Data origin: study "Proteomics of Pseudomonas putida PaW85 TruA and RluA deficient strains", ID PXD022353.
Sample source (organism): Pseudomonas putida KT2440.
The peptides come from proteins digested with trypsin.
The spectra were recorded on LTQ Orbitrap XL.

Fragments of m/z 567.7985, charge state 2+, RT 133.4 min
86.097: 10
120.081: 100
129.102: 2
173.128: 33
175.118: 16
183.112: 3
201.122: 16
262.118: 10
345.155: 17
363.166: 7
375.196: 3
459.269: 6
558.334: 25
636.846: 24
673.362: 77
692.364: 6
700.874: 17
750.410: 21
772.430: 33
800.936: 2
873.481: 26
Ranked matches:
  GGFTVDVNGIR 99%
Formula: C49H79N15O16
Monoisotopic mass: 1133.5829 Da
Explained intensity: 83%
Cleavages seen: 6 of 10
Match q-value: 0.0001
From protein: 30S ribosomal protein S1 (rpsA, Q88M03)
Position in protein: 136-146
Organism: Pseudomonas putida
Neutral mass: 1133.582 Da
Assigned peaks: 120.081 = imm F; 673.362 = y6; 173.128 = internal-TV-CO; 772.430 = y7; 873.481 = y8; 558.334 = y5; 345.155 = b4-H2O; 175.118 = y1; 201.122 = internal-TV; 262.118 = b3; 86.097 = imm L/I; 363.166 = b4; 459.269 = y4; 183.112 = internal-TV-H2O